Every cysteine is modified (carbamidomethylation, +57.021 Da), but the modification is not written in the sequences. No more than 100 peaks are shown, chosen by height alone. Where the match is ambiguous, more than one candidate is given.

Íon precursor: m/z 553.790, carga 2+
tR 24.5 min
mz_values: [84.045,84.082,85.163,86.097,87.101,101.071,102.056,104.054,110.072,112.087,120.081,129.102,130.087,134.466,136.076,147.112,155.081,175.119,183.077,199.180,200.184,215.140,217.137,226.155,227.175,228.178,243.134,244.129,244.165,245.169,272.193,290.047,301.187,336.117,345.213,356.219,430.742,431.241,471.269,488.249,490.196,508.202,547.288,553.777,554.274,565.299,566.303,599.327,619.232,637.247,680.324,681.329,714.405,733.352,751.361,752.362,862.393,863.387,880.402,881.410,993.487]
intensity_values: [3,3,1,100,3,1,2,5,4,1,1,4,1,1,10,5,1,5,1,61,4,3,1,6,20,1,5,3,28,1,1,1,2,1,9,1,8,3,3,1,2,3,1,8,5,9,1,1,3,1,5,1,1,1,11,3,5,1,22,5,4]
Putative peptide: LLEADGYTPK
Match confidence: high, 99%
Also possible: none close
PTMs: none; Elemental formula: C50H79N11O17; Calculated mass: 1105.5655 Da; Matched intensity: 83%; Bond coverage: 8 of 9; From protein: Metal-dependent hydrolase (CCNA_01406, A0A0H3C6G1); Position in protein: 219-228; Residues whose order the peaks leave open: G6-Y7
Ion assignments: Imm-L/I = 86.097, a2+ = 199.180, y2+ = 244.165, y8+ = 880.402, b2+ = 227.175, y7+ = 751.361, Imm-Y = 136.076, y3+ = 345.213, y5+ = 565.299, y2-H2O+ = 226.155, y8+ isotope = 881.410, y8-H2O+ = 862.393, y6+ = 680.324, internal-LE = 243.134, y1+ = 147.112, a2+ isotope = 200.184, y9+ = 993.487, y1-H2O+ = 129.102, internal-LE-CO = 215.140, y7+ isotope = 752.362, Imm-L/I isotope = 87.101, Imm-K-NH3 = 84.082, Imm-E-H2O = 84.045, Imm-E = 102.056, b2+ isotope = 228.178, y7-H2O+ = 733.352, y6+ isotope = 681.329, y5+ isotope = 566.303, y5-H2O+ = 547.288, internal-DGY = 336.117, y2+ isotope = 245.169, b3+ = 356.219, y1-NH3+ = 130.087

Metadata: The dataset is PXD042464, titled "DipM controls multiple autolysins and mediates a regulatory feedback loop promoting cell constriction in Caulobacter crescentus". The sample derives from Caulobacter vibrioides. Sample conditions: strain: NA1000 derivative; material: cells; extract: anti-FLAG co-immunoprecipitation after formaldehyde crosslinking. Proteins were subjected to digestion with trypsin. MS/MS on Q Exactive Plus, fragmentation by HCD.